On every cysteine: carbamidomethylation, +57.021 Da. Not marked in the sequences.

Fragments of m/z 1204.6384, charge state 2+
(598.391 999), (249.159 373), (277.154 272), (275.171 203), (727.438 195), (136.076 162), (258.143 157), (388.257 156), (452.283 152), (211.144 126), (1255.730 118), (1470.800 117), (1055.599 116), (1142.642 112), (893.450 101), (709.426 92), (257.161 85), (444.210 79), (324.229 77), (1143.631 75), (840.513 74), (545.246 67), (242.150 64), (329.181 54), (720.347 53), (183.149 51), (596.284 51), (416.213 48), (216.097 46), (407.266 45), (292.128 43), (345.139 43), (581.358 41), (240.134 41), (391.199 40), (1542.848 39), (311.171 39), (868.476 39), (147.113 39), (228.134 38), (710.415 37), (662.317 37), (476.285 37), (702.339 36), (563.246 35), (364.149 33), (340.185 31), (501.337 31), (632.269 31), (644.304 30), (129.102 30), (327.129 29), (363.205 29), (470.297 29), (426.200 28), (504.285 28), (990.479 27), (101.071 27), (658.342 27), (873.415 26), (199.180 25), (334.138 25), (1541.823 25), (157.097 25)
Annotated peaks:
| m/z | ion |
|---|---|
| 598.391 | y5 |
| 249.159 | a2 |
| 277.154 | b2 |
| 275.171 | y2 |
| 727.438 | y6 |
| 136.076 | Imm-Y |
| 258.143 | y2-NH3 |
| 388.257 | y3 |
| 452.283 | PLIQ internal |
| 211.144 | PL internal |
| 1255.730 | y11 |
| 1470.800 | y13 |
| 1055.599 | y9 |
| 1142.642 | y10 |
| 709.426 | y6-H2O |
| 257.161 | y2-H2O |
| 324.229 | PLI internal |
| 840.513 | y7 |
| 242.150 | QL internal |
| 329.181 | SQL internal |
| 720.347 | b7 |
| 183.149 | PL-CO internal |
| 416.213 | SQLS internal |
| 216.097 | SQ internal |
| 345.139 | GATD internal |
| 581.358 | y5-NH3 |
| 311.171 | SQL-H2O internal |
| 147.113 | y1 |
| 228.134 | VGA internal |
| 710.415 | y6-NH3 |
| 476.285 | a5 |
| 702.339 | b7-H2O |
| 364.149 | TDF internal |
| 340.185 | IEP internal |
| 501.337 | y4 |
| 129.102 | y1-H2O |
| 504.285 | b5 |
| 101.071 | Imm-Q |
| 334.138 | DFA internal |
| 1541.823 | y14 |
| 157.097 | VG internal |
Possible sequences:
#1 YIVGATDFASQLSSQIEPLIQK - very strong, 99%
PTMs: none
Calculated mass: 2407.2635 Da
Error: -0.5 ppm
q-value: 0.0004

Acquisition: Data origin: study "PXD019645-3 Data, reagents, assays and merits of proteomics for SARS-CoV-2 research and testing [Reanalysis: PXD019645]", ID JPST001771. The sample: material: cells. Digestion was done with trypsin. What were the spectra measured on? Orbitrap Fusion Lumos.